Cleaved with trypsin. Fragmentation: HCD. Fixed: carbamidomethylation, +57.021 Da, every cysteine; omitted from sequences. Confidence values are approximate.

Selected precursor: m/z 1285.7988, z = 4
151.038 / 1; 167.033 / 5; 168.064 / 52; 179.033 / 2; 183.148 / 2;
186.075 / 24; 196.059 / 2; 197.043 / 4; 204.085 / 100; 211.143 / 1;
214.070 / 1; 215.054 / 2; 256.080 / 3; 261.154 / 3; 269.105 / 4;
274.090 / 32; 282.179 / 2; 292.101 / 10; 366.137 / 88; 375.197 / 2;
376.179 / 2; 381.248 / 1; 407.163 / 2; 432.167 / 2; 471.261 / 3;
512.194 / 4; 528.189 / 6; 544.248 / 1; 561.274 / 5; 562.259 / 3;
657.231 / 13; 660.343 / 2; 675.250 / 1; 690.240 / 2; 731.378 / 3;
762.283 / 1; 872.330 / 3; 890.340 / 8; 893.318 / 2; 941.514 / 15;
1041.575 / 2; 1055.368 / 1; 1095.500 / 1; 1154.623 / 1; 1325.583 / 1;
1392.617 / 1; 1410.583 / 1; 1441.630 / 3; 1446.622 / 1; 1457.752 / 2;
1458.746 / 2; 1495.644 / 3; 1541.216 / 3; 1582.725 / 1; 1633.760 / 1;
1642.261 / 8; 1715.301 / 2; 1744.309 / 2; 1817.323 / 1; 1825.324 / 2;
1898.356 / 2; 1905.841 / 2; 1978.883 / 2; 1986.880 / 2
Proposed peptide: MHYDQSQPPYYN[+2059.7349]VTAMNVPIAVWNGGK [fairly confident, 90%]
Error: -0.2 ppm; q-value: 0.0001; Precursor neutral mass: 5139.166 Da
Fragment annotation:
| m/z | ion |
|---|---|
| 168.06 | ox HexNAc-2H2O |
| 183.15 | internal PI-CO |
| 186.08 | ox HexNAc-H2O |
| 204.09 | ox HexNAc |
| 211.14 | internal PI |
| 261.15 | y3+ |
| 269.11 | b2+ |
| 274.09 | ox NeuAc-H2O |
| 282.18 | internal PIA |
| 292.10 | ox NeuAc |
| 366.14 | ox HexHexNAc |
| 375.20 | y4+ |
| 381.25 | internal VPIA |
| 432.17 | b3+ |
| 471.26 | y9++ |
| 512.19 | ox HexHexNAcFuc |
| 528.19 | ox Hex2HexNAc |
| 544.25 | y5-NH3+ |
| 561.27 | y5+ |
| 657.23 | ox HexHexNAcNeuAc |
| 660.34 | y6+ |
| 675.25 | b5+ |
| 731.38 | y7+ |
| 762.28 | b6+ |
| 872.33 | b7-H2O+ |
| 890.34 | b7+ |
| 941.51 | y9+ |
| 1154.62 | y11+ |
| 1457.75 | y14+ |
| 1458.75 | y14+ isotope |
| 1642.26 | Y1++ |
| 1905.84 | Y4++ |
| 1986.88 | Y5++ |